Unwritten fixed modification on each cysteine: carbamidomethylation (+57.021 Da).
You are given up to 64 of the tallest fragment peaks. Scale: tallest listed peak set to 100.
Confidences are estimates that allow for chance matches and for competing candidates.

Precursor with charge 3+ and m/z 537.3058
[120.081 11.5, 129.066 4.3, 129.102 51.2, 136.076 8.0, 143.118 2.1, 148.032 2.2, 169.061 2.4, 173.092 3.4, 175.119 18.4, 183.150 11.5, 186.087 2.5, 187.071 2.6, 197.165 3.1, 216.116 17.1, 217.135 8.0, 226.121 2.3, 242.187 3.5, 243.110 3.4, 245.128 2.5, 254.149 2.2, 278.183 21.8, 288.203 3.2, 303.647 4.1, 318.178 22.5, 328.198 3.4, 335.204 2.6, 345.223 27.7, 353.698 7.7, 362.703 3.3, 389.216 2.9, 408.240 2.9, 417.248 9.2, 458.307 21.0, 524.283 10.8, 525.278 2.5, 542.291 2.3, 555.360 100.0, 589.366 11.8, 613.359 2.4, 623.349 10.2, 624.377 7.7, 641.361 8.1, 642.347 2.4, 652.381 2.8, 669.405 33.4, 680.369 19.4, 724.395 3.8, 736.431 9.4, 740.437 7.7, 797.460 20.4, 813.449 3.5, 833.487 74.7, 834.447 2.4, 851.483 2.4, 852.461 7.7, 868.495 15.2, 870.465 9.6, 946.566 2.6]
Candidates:
#1 EGLKNVTAGANPIGIR (0.99)
Chemical formula: C69H120N22O22
Monoisotopic mass: 1608.8948 Da
Share of listed intensity explained: 53%
Backbone bonds with an ion: 12 of 15
Order not shown by the fragments: E1-G2, L3-N5
Fragment matches: 175.119 (y_1), 288.203 (y_2), 345.223 (y_3), 458.307 (y_4), 555.360 (y_5), 278.183 (y_5++), 669.405 (y_6), 335.204 (y_6++), 740.437 (y_7), 797.460 (y_8), 868.495 (y_9), 187.071 (b_2), 542.291 (b_5), 641.361 (b_6), 813.449 (b_8), 870.465 (b_9), 328.198 (y_3-NH3), 652.381 (y_6-NH3), 169.061 (b_2-H2O), 524.283 (b_5-H2O), 623.349 (b_6-H2O), 724.395 (b_7-H2O), 362.703 (b_7-H2O++), 852.461 (b_9-H2O), 129.066 (int(AG)), 173.092 (int(TA)), 186.087 (int(AN)), 243.110 (int(GAN))
Apparently also in the isolation window: KIPFTTLVR, charge 2, m/z 537.84; its peaks: 242.187 (b_2), 589.366 (y_5), 736.431 (y_6), 833.487 (y_7), 946.566 (y_8)

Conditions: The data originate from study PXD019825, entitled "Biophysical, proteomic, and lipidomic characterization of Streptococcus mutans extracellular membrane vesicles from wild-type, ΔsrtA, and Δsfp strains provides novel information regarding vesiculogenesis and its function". The origin of the sample is Streptococcus mutans serotype C. Conditions of this sample: material: cytoplasmic membrane; medium: Terleckyj defined medium; genotype: srtA deletion. Protease: trypsin. What were the spectra measured on? Q Exactive HF.